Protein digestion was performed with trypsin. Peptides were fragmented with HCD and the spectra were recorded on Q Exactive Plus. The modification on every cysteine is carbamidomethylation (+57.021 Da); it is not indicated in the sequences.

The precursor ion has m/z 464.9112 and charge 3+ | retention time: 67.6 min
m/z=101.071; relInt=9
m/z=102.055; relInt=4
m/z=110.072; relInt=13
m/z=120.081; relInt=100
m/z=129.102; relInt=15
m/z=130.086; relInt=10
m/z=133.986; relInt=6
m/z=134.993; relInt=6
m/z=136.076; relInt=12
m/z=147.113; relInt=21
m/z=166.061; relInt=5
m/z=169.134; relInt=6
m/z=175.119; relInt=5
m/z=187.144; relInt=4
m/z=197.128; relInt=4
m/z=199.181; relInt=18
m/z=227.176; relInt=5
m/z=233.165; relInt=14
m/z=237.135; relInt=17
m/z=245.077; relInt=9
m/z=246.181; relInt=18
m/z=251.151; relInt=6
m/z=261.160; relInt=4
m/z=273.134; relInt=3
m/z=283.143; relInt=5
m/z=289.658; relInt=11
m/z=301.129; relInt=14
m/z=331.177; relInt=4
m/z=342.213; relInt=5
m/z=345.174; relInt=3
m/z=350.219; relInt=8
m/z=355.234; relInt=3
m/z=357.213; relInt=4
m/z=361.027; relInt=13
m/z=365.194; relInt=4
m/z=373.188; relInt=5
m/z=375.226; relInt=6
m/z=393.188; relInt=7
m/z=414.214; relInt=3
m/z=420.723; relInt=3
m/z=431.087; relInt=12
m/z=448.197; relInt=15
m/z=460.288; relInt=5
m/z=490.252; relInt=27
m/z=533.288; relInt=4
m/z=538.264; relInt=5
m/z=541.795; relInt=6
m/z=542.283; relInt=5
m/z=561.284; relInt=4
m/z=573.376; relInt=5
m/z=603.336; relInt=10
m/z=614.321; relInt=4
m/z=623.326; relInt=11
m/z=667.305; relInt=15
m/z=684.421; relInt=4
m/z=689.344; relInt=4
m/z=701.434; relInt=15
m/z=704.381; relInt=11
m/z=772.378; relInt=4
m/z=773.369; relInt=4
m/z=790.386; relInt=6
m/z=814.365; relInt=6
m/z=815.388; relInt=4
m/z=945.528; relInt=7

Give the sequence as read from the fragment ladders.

Precursor at m/z 464.9112 and 3+, hence neutral mass 1391.712 Da.

The y ladder begins at 19.018 (water plus a proton) and is read from the C-terminus:
y1 147.113: +128.095 = K
y2 246.181: +99.068 = V
y3 375.226: +129.045 = E
y4 490.252: +115.026 = D
y5 603.336: +113.084 = L/I
y6 704.381: +101.045 = T
y8 945.528: +241.147 = a mass that would fit L/I + Q
What remains between the final y ion and the whole peptide (MH+)? 447.19 = an unassigned stretch

Stepping through the b ions from the N-terminus, beginning from a proton (1.007):
b 448.197: +447.190 = an unassigned stretch
b 561.284: +113.087 = L/I
b 689.344: +128.060 = Q
b 790.386: +101.042 = T

What the steps support is (447.190 Da)LQTLDEVK; they leave the rest open. L = Leu or Ile.

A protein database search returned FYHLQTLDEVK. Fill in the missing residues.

The gap of 447.190 is FYH, calculated 447.191.
Peptide mass: 1391.709 Da (calculated).

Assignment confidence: 99%
Assignments: 101.071 -> Q immonium | 102.055 -> E immonium | 110.072 -> H immonium | 120.081 -> F immonium | 129.102 -> y(1)-H2O | 130.086 -> y(1)-NH3 | 136.076 -> Y immonium | 147.113 -> y(1) | 245.077 -> internal DE | 246.181 -> y(2) | 251.151 -> internal HL | 273.134 -> internal YH-CO | 283.143 -> a(2) | 301.129 -> internal YH | 345.174 -> b(5)^2 | 357.213 -> y(3)-H2O | 375.226 -> y(3) | 414.214 -> internal YHL | 448.197 -> b(3) | 490.252 -> y(4) | 533.288 -> y(9)-NH3^2 | 541.795 -> y(9)^2 | 561.284 -> b(4) | 603.336 -> y(5) | 614.321 -> y(10)-H2O^2 | 623.326 -> y(10)^2 | 689.344 -> b(5) | 704.381 -> y(6) | 772.378 -> b(6)-H2O | 773.369 -> b(6)-NH3 | 790.386 -> b(6) | 945.528 -> y(8)